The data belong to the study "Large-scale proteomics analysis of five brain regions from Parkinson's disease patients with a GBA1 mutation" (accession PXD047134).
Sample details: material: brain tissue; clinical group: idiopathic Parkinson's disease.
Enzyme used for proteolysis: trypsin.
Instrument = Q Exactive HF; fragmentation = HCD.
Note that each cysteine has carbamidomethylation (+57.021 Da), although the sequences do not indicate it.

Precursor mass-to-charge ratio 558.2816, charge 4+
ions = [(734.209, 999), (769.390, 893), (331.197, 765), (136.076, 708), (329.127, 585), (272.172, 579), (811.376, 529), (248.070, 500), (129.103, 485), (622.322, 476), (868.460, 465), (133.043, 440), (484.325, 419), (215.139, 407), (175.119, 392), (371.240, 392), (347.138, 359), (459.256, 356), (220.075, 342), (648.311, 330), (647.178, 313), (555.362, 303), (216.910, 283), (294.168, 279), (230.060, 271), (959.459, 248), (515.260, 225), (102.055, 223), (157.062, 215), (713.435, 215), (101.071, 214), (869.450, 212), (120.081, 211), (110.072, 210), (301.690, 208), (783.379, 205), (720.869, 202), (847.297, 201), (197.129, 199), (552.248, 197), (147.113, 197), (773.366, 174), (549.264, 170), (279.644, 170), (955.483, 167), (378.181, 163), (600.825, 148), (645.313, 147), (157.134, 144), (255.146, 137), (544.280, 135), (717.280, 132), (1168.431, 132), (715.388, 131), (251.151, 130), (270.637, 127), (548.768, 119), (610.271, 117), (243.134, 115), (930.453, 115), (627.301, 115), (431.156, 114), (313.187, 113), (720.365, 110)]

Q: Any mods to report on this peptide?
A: No, nothing to report.

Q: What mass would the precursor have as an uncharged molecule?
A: Applying (m/z − 1.00728) × 4 yields 2229.097 Da.

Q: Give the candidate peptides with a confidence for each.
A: RHYTSQQELKDECALVPR [almost certain, 99%]

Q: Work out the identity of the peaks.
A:
| m/z | ion |
|---|---|
| 101.071 | immonium Q |
| 102.055 | immonium E |
| 110.072 | immonium H |
| 133.043 | immonium C(cam) |
| 136.076 | immonium Y |
| 175.119 | y1+ |
| 255.146 | y2-NH3+ |
| 270.637 | b4-H2O++ |
| 272.172 | y2+ |
| 279.644 | b4++ |
| 294.168 | b2+ |
| 371.240 | y3+ |
| 378.181 | b6-H2O++ |
| 484.325 | y4+ |
| 544.280 | y9++ |
| 555.362 | y5+ |
| 600.825 | y10++ |
| 627.301 | b5-H2O+ |
| 645.313 | b5+ |
| 715.388 | y6+ |
| 720.365 | y12-H2O++ |
| 720.869 | y12-NH3++ |
| 773.366 | b6+ |
| 959.459 | y8+ |
Further peaks fit a co-eluting peptide: CSVFYGAPSK, charge 2, m/z 558.26; its peaks: y1+ 147.113, b2+ 248.070, y3+ 331.197, b3+ 347.138, y5+ 459.256, y6+ 622.322, y7+ 769.390, y8+ 868.460